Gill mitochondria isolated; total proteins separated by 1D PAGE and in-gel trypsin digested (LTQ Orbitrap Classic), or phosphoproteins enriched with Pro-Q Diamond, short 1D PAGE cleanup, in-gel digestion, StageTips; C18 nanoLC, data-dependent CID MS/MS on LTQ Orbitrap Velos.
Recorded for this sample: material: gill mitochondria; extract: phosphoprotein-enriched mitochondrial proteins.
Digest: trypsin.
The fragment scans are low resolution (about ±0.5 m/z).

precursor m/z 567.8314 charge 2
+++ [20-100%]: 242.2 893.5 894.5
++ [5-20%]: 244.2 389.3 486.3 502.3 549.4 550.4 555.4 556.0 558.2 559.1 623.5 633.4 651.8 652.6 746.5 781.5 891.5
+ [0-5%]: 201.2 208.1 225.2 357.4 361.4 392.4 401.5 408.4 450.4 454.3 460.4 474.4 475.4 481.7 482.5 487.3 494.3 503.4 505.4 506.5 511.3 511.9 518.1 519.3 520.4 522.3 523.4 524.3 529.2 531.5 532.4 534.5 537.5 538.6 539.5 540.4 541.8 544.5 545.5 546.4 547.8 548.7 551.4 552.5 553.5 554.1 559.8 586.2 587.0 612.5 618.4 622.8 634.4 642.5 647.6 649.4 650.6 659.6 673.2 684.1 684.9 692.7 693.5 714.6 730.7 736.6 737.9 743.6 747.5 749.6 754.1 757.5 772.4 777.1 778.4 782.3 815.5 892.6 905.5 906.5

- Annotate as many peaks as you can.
  y2 at 244.2 | y3 at 357.4 | y4 at 486.3 | y5 at 633.4 | y6 at 746.5 | y7 at 893.5 | b2 at 242.2 | b3 at 389.3 | b4 at 502.3 | b5 at 649.4 | b6 at 778.4 | b7 at 891.5 | b2-NH3 at 225.2 | precursor-H2O^2 at 559.1 | y4 isotope at 487.3 | b4 isotope at 503.4 | y5 isotope at 634.4 | y6 isotope at 747.5 | b7 isotope at 892.6 | y7 isotope at 894.5

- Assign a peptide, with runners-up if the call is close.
  LQFLFELPK
Reliability: firm

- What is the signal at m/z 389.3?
  The identity of the m/z 389.3 peak is b3: the first 3 residues (LQF), charge 1+.